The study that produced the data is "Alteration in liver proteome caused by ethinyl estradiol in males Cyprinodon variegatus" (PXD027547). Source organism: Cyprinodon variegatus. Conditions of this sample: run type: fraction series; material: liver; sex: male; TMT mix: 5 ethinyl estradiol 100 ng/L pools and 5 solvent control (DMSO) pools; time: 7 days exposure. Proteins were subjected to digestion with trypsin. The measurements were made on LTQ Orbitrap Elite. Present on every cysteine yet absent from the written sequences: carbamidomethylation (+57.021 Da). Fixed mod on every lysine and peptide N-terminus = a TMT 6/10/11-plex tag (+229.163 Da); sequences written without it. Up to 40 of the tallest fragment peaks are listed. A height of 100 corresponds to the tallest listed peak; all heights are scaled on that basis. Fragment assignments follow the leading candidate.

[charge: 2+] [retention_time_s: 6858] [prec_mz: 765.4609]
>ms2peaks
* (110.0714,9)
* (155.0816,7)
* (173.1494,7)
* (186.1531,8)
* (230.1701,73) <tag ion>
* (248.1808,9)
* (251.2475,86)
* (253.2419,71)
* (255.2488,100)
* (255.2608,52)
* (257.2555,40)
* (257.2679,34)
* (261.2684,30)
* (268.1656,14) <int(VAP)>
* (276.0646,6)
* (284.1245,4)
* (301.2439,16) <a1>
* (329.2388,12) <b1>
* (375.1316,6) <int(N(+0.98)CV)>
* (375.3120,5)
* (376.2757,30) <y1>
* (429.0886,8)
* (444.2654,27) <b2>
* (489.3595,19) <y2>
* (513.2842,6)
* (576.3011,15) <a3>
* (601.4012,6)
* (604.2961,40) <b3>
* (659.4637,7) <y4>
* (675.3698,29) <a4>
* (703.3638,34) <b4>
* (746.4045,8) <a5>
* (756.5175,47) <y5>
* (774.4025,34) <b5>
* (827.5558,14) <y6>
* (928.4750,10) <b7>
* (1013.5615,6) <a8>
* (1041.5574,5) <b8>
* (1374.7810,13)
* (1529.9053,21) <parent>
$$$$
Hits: {"VN(+0.98)CVAPGIIK": "confident"}
Modified residues: deamidation on N2 | Molecular formula: C63[13C]8H122N14[15N]2O18S | Calculated monoisotopic mass: 1528.9053 Da | Matched intensity: 48% | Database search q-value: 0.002 | Precursor neutral mass: 1528.907 Da